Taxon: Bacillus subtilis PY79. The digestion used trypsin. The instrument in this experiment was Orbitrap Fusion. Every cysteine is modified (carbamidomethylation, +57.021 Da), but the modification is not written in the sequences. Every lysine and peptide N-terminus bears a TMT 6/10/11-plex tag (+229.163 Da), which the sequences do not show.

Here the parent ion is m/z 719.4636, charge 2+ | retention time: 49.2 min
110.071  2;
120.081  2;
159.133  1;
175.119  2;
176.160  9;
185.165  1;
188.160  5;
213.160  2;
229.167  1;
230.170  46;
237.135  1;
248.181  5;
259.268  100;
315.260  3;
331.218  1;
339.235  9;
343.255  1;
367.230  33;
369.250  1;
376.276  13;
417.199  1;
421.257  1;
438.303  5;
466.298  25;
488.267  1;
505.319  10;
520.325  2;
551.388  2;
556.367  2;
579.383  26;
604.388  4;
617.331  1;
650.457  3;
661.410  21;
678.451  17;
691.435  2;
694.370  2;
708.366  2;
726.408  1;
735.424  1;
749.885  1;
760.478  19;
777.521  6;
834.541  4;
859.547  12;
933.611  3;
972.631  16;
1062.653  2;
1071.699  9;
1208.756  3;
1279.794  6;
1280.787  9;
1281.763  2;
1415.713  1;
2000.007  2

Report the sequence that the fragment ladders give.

The 2+ precursor ion, m/z 719.4636, has neutral mass 1436.913 Da.

From a start of water plus a proton (19.018), the y ions read from the C-terminal end:
y1 376.276: +357.258 = K(+229.16)
y2 505.319: +129.043 = E
y3 604.388: +99.069 = V
y4 661.410: +57.022 = G
y5 760.478: +99.068 = V
y6 859.547: +99.069 = V
y7 972.631: +113.084 = L/I
y8 1071.699: +99.068 = V
Delta (MH+ - last y): 366.22 = H with the terminal +229.16

b ladder, read from the N-terminal end, beginning with a proton (1.007):
b1 367.230: +366.223 = H with the terminal +229.16
b2 466.298: +99.068 = V
b3 579.383: +113.085 = L/I
b4 678.451: +99.068 = V
b5 777.521: +99.070 = V
b6 834.541: +57.020 = G
b7 933.611: +99.070 = V
b8 1062.653: +129.042 = E
From the last b ion to the whole peptide (MH+, less water): 357.26 = K(+229.16)

The peptide assignment is HVLVVGVEK, for which the calculated mass is 1436.912 Da. The masses do not tell L from I, so that choice is not read from the ladders.

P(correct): 99%
Assigned peaks: {"230.17": "intact tag", "367.23": "b1", "579.38": "b3", "466.30": "b2", "661.41": "y4", "760.48": "y5", "678.45": "b4", "972.63": "y7", "376.28": "y1", "859.55": "y6", "505.32": "y2", "339.24": "a1", "1071.70": "y8", "777.52": "b5", "438.30": "a2", "834.54": "b6", "604.39": "y3", "650.46": "a4", "933.61": "b7", "110.07": "immonium H", "1062.65": "b8", "551.39": "a3", "213.16": "internal VL", "185.17": "internal VL-28", "369.25": "internal LVVG"}